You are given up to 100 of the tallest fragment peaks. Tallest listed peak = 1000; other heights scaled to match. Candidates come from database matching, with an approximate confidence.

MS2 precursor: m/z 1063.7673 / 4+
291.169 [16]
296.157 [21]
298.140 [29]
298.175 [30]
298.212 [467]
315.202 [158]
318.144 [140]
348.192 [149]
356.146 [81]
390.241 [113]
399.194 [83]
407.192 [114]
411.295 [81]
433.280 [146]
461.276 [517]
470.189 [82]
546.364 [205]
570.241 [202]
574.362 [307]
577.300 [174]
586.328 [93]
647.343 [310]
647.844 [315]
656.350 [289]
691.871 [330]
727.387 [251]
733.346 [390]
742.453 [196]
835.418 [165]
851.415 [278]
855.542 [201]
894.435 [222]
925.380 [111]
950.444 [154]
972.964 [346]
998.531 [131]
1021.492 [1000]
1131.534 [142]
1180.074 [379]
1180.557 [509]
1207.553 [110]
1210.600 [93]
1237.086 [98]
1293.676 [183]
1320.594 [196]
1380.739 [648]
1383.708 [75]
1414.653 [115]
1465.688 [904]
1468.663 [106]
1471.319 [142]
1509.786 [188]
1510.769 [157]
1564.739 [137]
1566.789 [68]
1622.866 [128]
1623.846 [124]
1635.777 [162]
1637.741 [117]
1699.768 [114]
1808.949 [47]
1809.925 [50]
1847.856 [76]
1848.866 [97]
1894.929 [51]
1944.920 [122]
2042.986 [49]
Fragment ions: 835.42 is y8; 950.44 is y9 +D; 1465.69 is y14; 733.35 is y14++; 1564.74 is y15 +V; 1635.78 is y16 +A; 1847.86 is y18 +PD; 1944.92 is y19 +P; 972.96 is y19++; 1021.49 is y20++ +P; 1131.53 is y22++ +YG; 1180.07 is y23++ +P; 1237.09 is y24++ +N; 1414.65 is y27++ +PEE; 298.21 is b3 +ALL; 461.28 is b4 +Y; 574.36 is b5 +L; 855.54 is b8 +PIA; 433.28 is a4; 546.36 is a5; 298.14 is internal-APE; 318.14 is internal-PYG; 356.15 is internal-PEE; 390.24 is internal-LLY; 407.19 is internal-PPPD; 470.19 is internal-PEEN; 570.24 is internal-PEVED; 577.30 is internal-PPPDAV; 1848.87 is y18 M+1
Peptide call: ALLYLPIAPEVEDPEENPYGPPPDAVPSSLMDEGASSEKK (confidence 90%)
Molecular formula: C189H291N43O66S
Theoretical neutral mass: 4251.0457 Da
Error: -1.3 ppm
Cleavages seen: 16 of 39
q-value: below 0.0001
Taxon: Mus musculus
Likely interfering peptide: NNAVATKEVLAEAAAILEPVGLQEEAELPAK (3+), giving 315.20 is y3; 1380.74 is y13; 1509.79 is y14; 1622.87 is y15

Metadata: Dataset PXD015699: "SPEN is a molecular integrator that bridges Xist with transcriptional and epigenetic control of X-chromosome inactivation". Species sampled: Mus musculus. Experimental condition: material: nuclear extract; extract: GFP-trap immunoprecipitate. Digest: trypsin. Instrument: Q Exactive HF-X; fragmentation: HCD.